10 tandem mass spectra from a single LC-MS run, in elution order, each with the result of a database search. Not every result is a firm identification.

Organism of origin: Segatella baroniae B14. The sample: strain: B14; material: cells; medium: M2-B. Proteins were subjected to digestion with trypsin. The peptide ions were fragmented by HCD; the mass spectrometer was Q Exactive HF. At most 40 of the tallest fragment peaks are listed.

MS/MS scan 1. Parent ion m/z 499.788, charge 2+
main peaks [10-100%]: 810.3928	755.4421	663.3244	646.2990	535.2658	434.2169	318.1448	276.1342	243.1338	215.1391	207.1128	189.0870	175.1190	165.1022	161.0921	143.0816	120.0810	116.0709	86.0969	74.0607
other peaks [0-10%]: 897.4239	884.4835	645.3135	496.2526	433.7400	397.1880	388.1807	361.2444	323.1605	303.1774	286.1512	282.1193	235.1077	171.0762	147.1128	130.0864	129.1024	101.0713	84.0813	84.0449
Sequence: IEGSHITLK via the M+1 peak (confidence 0.60)
Observed mass: 997.561 Da (M+1 peak)
What each peak is: 147.1128: y1+, 361.2444: y3+, 755.4421: y7+, 884.4835: y8+, 243.1338: b2+, 129.1024: y1-H2O+, 130.0864: y1-NH3+, 433.7400: y8-H2O++, 215.1391: a2+, 282.1193: int. GSH, 74.0607: imm. T, 84.0449: imm. E-H2O, 84.0813: imm. K-NH3, 86.0969: imm. L/I

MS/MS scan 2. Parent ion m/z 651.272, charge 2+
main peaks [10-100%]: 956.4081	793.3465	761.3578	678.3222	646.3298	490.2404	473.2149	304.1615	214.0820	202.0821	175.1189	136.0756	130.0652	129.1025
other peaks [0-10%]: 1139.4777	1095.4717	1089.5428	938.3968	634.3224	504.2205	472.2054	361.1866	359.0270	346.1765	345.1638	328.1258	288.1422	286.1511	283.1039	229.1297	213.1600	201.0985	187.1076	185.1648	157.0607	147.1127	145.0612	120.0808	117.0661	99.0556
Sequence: none found
Observed mass: 1300.529 Da

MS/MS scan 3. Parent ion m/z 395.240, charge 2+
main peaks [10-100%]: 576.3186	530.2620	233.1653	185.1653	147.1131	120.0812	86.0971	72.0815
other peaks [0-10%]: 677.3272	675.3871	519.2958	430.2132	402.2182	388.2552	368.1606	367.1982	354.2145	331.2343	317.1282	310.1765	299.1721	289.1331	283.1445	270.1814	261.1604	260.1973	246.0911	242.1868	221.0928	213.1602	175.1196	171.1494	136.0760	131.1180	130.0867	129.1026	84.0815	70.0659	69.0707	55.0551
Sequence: IVGMGALK via the M+1 peak (confidence 0.99)
Mods: none
Explained intensity: 73%
Protein: Arginine--tRNA ligase (argS, D8DXE0)
Residues: 449-456
Taxon: Segatella baroniae
Observed mass: 788.465 Da (M+1 peak)
Residues the ladder does not order: none
What each peak is: 147.1131: y1+, 260.1973: y2+, 331.2343: y3+, 388.2552: y4+, 519.2958: y5+, 576.3186: y6+, 675.3871: y7+, 213.1602: b2+, 270.1814: b3+, 129.1026: y1-H2O+, 130.0867: y1-NH3+, 185.1653: a2+, 242.1868: a3+, 246.0911: int. GMG, 317.1282: int. GMGA, 72.0815: imm. V, 84.0815: imm. K-NH3, 86.0971: imm. L/I

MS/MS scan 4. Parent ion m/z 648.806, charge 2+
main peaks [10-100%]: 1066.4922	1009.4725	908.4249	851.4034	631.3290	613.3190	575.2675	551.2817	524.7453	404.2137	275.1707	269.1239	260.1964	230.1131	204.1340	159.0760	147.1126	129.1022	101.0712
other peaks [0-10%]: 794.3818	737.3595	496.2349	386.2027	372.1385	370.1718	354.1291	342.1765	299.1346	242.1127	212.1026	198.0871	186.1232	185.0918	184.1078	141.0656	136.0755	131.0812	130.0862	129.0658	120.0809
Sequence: GATGTGGGWFEAGK via the M+1 peak (confidence 0.99)
Mods: none
Explained intensity: 66%
Protein: Glycosyl hydrolase, family 2 (PBR_0787, D8E0G2)
Residues: 61-74
Taxon: Segatella baroniae
Observed mass: 1295.597 Da (M+1 peak)
Residues the ladder does not order: G1-A2
What each peak is: 147.1126: y1+, 204.1340: y2+, 275.1707: y3+, 404.2137: y4+, 551.2817: y5+, 737.3595: y6+, 794.3818: y7+, 851.4034: y8+, 908.4249: y9+, 1009.4725: y10+, 1066.4922: y11+, 129.0658: b2+, 230.1131: b3+, 129.1022: y1-H2O+, 130.0862: y1-NH3+, 186.1232: y2-H2O+, 386.2027: y4-H2O+, 496.2349: y10-H2O++, 524.7453: y11-H2O++, 575.2675: y12-H2O++, 212.1026: b3-H2O+, 269.1239: b4-H2O+, 370.1718: b5-H2O+, 101.0712: a2+, 131.0812: int. TG-CO, 141.0656: int. TG-H2O, 159.0760: int. TG, 120.0809: imm. F

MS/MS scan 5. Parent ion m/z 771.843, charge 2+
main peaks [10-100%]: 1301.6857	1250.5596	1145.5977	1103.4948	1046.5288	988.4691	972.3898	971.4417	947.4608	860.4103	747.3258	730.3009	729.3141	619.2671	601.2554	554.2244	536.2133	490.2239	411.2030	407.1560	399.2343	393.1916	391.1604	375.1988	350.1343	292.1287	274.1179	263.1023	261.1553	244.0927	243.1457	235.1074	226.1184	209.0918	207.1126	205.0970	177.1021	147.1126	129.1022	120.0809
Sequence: FGSFDQLQEDNNK via the M+1 peak (confidence 0.99)
Mods: none
Explained intensity: 82%
Protein: Endopeptidase PepO (pepO, D8DYM9)
Residues: 54-66
Taxon: Segatella baroniae
Observed mass: 1541.671 Da (M+1 peak)
Residues the ladder does not order: F1-G2
What each peak is: 147.1126: y1+, 261.1553: y2+, 375.1988: y3+, 490.2239: y4+, 619.2671: y5+, 747.3258: y6+, 860.4103: y7+, 988.4691: y8+, 1103.4948: y9+, 1250.5596: y10+, 205.0970: b2+, 292.1287: b3+, 554.2244: b5+, 129.1022: y1-H2O+, 243.1457: y2-H2O+, 601.2554: y5-H2O+, 729.3141: y6-H2O+, 730.3009: y6-NH3+, 971.4417: y8-NH3+, 274.1179: b3-H2O+, 536.2133: b5-H2O+, 177.1021: a2+, 207.1126: int. SF-CO, 235.1074: int. SF, 244.0927: int. DQ, 263.1023: int. FD, 350.1343: int. SFD, 391.1604: int. FDQ, 407.1560: int. GSFD, 120.0809: imm. F

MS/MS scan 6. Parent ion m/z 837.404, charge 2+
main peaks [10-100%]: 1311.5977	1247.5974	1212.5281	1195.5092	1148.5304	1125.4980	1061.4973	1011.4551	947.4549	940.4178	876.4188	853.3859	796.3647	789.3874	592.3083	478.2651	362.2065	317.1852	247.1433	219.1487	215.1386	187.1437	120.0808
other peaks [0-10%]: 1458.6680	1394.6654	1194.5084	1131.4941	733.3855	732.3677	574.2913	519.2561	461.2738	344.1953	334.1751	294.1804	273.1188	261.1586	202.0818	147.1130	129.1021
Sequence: TLFVSNASGGM[Oxidation]NPSFK via the M+1 peak (confidence 0.99)
Mods: oxidation on M11
Explained intensity: 96%
Protein: Purine nucleoside phosphorylase (PBR_0312, D8E086)
Residues: 105-120
Taxon: Segatella baroniae
Observed mass: 1672.793 Da (M+1 peak)
Residues the ladder does not order: T1-L2, G10-M11, P13-S14
What each peak is: 147.1130: y1+, 294.1804: y2+, 478.2651: y4+, 592.3083: y5+, 796.3647: y7+, 853.3859: y8+, 940.4178: y9+, 1011.4551: y10+, 1125.4980: y11+, 1212.5281: y12+, 1311.5977: y13+, 1458.6680: y14+, 215.1386: b2+, 362.2065: b3+, 461.2738: b4+, 733.3855: b7+, 129.1021: y1-H2O+, 732.3677: y7-CH4SO+, 789.3874: y8-CH4SO+, 876.4188: y9-CH4SO+, 947.4549: y10-CH4SO+, 1061.4973: y11-CH4SO+, 1148.5304: y12-CH4SO+, 1194.5084: y12-H2O+, 1195.5092: y12-NH3+, 1247.5974: y13-CH4SO+, 1394.6654: y14-CH4SO+, 344.1953: b3-H2O+, 187.1437: a2+, 202.0818: int. SN, 219.1487: int. FV-CO, 247.1433: int. FV, 261.1586: int. LF, 273.1188: int. SNA, 334.1751: int. FVS, 120.0808: imm. F

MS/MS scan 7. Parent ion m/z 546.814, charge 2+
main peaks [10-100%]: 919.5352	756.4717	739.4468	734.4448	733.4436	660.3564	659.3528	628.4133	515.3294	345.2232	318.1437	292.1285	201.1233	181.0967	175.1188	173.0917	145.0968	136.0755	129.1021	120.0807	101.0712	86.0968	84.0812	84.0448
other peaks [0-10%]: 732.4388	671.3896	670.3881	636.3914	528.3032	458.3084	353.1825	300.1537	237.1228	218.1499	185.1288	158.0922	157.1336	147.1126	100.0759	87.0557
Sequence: ATYQIGIGLR via the M+1 peak (confidence 0.99)
Mods: none
Explained intensity: 67%
Protein: Uncharacterized protein (PBR_1377, D8DSX5)
Residues: 184-193
Taxon: Segatella baroniae
Observed mass: 1091.613 Da (M+1 peak)
Residues the ladder does not order: A1-T2, G8-L9
What each peak is: 175.1188: y1+, 345.2232: y3+, 458.3084: y4+, 515.3294: y5+, 628.4133: y6+, 756.4717: y7+, 919.5352: y8+, 173.0917: b2+, 158.0922: y1-NH3+, 739.4468: y7-NH3+, 318.1437: b3-H2O+, 145.0968: a2+, 292.1285: int. YQ, 84.0448: imm. Q-NH3, 86.0968: imm. L/I, 101.0712: imm. Q, 136.0755: imm. Y

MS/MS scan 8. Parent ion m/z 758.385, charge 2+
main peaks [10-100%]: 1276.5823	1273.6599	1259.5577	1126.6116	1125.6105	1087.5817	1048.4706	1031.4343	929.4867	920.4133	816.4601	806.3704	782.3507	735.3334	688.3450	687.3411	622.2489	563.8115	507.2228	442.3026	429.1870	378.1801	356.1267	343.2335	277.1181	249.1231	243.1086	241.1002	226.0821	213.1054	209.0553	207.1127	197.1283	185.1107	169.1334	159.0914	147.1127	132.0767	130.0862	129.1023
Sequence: NQWGDVSC[Propionamide]LVPVK (confidence 0.70)
Observed mass: 1514.755 Da
What each peak is: 147.1127: y1+, 343.2335: y3+, 442.3026: y4+, 816.4601: y7+, 1087.5817: y10+, 1273.6599: y11+, 243.1086: b2+, 429.1870: b3+, 129.1023: y1-H2O+, 130.0862: y1-NH3+, 226.0821: b2-NH3+, 159.0914: imm. W

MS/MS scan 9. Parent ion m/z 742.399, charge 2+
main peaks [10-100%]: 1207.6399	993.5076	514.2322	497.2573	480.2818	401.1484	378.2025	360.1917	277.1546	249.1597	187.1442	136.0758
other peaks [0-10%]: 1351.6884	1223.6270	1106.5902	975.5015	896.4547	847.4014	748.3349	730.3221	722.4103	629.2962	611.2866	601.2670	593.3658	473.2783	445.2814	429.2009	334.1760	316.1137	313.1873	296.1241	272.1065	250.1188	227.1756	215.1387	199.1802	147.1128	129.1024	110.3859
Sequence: YITIPC[Propionamide]EISFVK (confidence 0.90)
Mods: propionamide on C6
Explained intensity: 87%
Protein: Hypoxanthine phosphoribosyltransferase (hpt, D8E030)
Residues: 59-70
Taxon: Segatella baroniae
Observed mass: 1482.783 Da
Residues the ladder does not order: Y1-I2, S9-V11
What each peak is: 147.1128: y1+, 480.2818: y4+, 593.3658: y5+, 722.4103: y6+, 896.4547: y7+, 993.5076: y8+, 497.2573: y8++, 1106.5902: y9+, 1207.6399: y10+, 277.1546: b2+, 378.2025: b3+, 129.1024: y1-H2O+, 975.5015: y8-H2O+, 360.1917: b3-H2O+, 473.2783: b4-H2O+, 249.1597: a2+, 187.1442: int. IT-CO, 215.1387: int. IT, 272.1065: int. PC[Propionamide], 334.1760: int. SFV, 401.1484: int. PC[Propionamide]E, 514.2322: int. IPC[Propionamide]E, 601.2670: int. PC[Propionamide]EIS, 748.3349: int. PC[Propionamide]EISF, 136.0758: imm. Y

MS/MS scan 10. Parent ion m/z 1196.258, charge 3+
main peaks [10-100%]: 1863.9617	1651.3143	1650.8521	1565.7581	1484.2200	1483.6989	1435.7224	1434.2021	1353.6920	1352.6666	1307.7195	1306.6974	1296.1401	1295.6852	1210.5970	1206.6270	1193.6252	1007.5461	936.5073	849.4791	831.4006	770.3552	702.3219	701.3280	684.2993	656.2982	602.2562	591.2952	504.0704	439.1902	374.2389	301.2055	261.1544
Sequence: GNIGNYVYDAVSQGFHNVSAN[Deamidated]ALWASTNFLINK via the M+1 peak (confidence 0.80) / GNIGNYVYDAVSQGFHN[Deamidated]VSANALWASTNFLINK via the M+1 peak (confidence 0.05)
Protein: Outer membrane protein (PBR_0332, D8DXY3)
Residues: 899-931
Taxon: Segatella baroniae
Observed mass: 3585.752 Da (M+1 peak)
What each peak is for the first candidate: 261.1544: y2+, 374.2389: y3+, 849.4791: y7+, 936.5073: y8+, 1007.5461: y9+, 1193.6252: y10+, 1306.6974: y11+, 1650.8521: y15+, 1863.9617: y17+, 1210.5970: y22++, 1484.2200: y27++, 1565.7581: y28++, 1651.3143: y30++, 439.1902: b5-NH3+, 602.2562: b6-NH3+, 701.3280: b7-NH3+